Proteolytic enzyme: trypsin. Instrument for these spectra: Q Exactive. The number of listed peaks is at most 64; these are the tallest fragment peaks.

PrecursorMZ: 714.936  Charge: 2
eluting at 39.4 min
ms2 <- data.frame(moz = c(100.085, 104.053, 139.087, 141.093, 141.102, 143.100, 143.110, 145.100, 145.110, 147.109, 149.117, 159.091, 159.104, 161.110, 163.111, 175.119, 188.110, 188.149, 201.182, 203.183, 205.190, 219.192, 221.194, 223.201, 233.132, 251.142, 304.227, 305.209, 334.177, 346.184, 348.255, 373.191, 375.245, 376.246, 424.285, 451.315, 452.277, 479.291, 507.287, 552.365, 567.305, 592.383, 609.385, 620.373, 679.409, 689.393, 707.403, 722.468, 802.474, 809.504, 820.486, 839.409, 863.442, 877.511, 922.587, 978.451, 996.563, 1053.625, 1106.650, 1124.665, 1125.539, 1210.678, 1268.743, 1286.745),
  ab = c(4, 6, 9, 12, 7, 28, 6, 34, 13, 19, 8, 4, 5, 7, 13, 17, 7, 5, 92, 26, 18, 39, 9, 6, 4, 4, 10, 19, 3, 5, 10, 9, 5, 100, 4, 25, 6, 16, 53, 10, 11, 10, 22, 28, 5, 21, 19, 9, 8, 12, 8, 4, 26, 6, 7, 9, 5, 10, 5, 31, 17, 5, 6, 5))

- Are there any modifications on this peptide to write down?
  Yes. What should be reported: an iTRAQ 8-plex tag on the N-terminus and an iTRAQ 8-plex tag on K8.

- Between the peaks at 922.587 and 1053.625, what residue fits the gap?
  The spacing comes out at 131.038. That corresponds to methionine (M), residue mass 131.040.

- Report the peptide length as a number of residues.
  It has 8 residues.

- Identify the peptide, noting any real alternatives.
  * [+304.2054]-AMLSLGTK[+304.2054], 0.99

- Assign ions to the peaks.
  {"imm(M)": 104.053, "tag ion": 305.209, "a(1)": 348.255, "b(1)": 376.246, "y(1)": 451.315, "a(2)": 479.291, "b(2)": 507.287, "y(2)": 552.365, "a(3)": 592.383, "y(3)": 609.385, "b(3)": 620.373, "a(4)": 679.409, "b(4)-H2O": 689.393, "b(4)": 707.403, "y(4)": 722.468, "b(5)-H2O": 802.474, "y(5)": 809.504, "b(5)": 820.486, "b(6)": 877.511, "y(6)": 922.587, "y(7)": 1053.625}

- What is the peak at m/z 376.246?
  m/z 376.246 is assigned as b(1), that is, the first residue (A), charge 1+.

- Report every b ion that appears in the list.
  b1, b2, b3, b4, b5 and b6.